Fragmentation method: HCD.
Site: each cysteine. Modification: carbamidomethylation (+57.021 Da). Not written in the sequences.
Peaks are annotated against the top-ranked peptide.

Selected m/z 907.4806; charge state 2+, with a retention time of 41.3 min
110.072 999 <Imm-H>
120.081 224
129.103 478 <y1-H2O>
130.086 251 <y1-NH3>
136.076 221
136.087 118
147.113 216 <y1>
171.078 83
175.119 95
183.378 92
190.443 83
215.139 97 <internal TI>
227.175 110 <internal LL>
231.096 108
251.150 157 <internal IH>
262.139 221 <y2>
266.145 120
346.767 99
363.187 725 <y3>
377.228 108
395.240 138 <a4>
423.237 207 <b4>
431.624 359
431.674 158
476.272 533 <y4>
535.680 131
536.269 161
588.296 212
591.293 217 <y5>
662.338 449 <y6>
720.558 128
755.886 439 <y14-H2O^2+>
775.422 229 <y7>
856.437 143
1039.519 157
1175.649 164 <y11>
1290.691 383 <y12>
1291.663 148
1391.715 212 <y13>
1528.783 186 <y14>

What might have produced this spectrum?
  ATIHTDSSLLLADITDK, 0.99

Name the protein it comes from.
Guanine deaminase (GDA, Q9Y2T3), residues 143 to 159.

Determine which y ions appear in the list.
y1, y2, y3, y4, y5, y6, y7, y11, y12, y13 and y14.

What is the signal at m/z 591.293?
Identity of m/z 591.293: y5 - the last 5 residues (DITDK), charge 1+.

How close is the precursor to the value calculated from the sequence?
Calc. m/z 907.4807, error -0.1 ppm.